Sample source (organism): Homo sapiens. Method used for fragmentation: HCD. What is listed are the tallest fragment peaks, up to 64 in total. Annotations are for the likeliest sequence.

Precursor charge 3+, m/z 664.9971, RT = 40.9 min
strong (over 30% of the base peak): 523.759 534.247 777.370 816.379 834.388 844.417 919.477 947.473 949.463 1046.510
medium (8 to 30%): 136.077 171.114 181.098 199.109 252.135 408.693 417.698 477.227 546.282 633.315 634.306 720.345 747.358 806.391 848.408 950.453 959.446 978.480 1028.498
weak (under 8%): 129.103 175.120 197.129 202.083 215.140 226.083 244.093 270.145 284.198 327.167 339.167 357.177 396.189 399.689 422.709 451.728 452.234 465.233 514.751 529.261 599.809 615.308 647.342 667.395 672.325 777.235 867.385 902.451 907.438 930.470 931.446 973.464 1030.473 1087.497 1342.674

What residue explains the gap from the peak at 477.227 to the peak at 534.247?
The spacing comes out at 57.020. That corresponds to glycine (G), residue mass 57.021.

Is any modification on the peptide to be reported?
No, none to report.

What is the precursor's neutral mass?
Evaluating 3 × (m/z − 1.00728) gives 1991.969 Da.

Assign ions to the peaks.
175.12,y1
477.23,y5
534.25,y6
720.35,y8
777.37,y9
848.41,y10
949.46,y11
1046.51,y12
523.76,y12++
546.28,b5
633.32,b6
747.36,b7
834.39,b8
417.70,b8++
947.47,b9
931.45,y11-H2O
1028.50,y12-H2O
514.75,y12-H2O++
615.31,b6-H2O
816.38,b8-H2O
408.69,b8-H2O++
465.23,b9-H2O++
599.81,b12-H2O++
672.33,b14-NH3++
806.39,a8
919.48,a9
171.11,internal PT-CO
181.10,internal PT-H2O
199.11,internal PT
202.08,internal SN
252.14,internal PTA-H2O
270.15,internal PTA
327.17,internal PTAG

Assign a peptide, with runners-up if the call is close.
1. RGFGQSNSLPTAGSVGGGMGR, probability 0.99

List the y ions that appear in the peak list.
y1, y5, y6, y8, y9, y10, y11 and y12.

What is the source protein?
Protein Smaug homolog 1 (SAMD4A, Q9UPU9), residues 573 to 593.